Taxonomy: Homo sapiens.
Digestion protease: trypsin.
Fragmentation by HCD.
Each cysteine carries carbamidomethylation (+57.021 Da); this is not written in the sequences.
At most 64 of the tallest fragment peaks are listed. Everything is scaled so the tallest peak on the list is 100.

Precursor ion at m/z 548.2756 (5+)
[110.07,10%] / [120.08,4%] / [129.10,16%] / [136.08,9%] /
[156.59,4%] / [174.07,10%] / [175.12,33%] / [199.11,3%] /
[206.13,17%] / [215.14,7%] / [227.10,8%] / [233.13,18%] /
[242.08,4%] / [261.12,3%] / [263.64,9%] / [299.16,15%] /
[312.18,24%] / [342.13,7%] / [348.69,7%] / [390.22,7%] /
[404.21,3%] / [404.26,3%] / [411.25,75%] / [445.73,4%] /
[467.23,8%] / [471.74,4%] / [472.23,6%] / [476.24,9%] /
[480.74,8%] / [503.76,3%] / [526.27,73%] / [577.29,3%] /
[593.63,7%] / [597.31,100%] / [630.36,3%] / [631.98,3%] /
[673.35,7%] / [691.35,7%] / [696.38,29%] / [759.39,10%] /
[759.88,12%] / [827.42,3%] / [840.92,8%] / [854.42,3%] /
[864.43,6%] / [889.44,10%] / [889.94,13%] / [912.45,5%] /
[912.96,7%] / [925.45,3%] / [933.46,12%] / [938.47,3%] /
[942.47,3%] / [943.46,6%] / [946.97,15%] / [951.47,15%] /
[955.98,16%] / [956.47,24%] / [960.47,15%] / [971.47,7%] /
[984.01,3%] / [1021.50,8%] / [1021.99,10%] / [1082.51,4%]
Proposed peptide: KKFPEDGSAPYGARYVGSMVADVHR
Match confidence: 0.99
PTMs: none | Formula: C121H185N35O36S | Calculated mass: 2736.3442 Da | Explained intensity: 74% | Protein: Fructose-1,6-bisphosphatase isozyme 2 (FBP2, O00757) | Species: Homo sapiens | Residues whose order the peaks leave open: P4-E5, D6-S8, G12-V16
Matched peaks: [(110.07, "immonium H"), (120.08, "immonium F"), (129.10, "b2++"), (136.08, "immonium Y"), (156.59, "y2++"), (175.12, "y1"), (199.11, "internal-PE-CO"), (206.13, "y3++"), (227.10, "internal-PE"), (233.13, "internal-PY-CO"), (261.12, "internal-PY"), (263.64, "y4++"), (299.16, "y5++"), (312.18, "y2"), (342.13, "internal-PED"), (348.69, "y6++"), (404.26, "b3"), (411.25, "y3"), (471.74, "b9-H2O++"), (472.23, "b9-NH3++"), (480.74, "b9++"), (526.27, "y4"), (597.31, "y5"), (630.36, "b5"), (696.38, "y6"), (759.39, "y14++"), (827.42, "y7"), (840.92, "y15++"), (889.44, "b8"), (912.45, "b17++"), (912.96, "b17++ 13C"), (942.47, "b9-H2O"), (946.97, "b18-H2O++"), (955.98, "b18++"), (960.47, "b9"), (971.47, "y9")]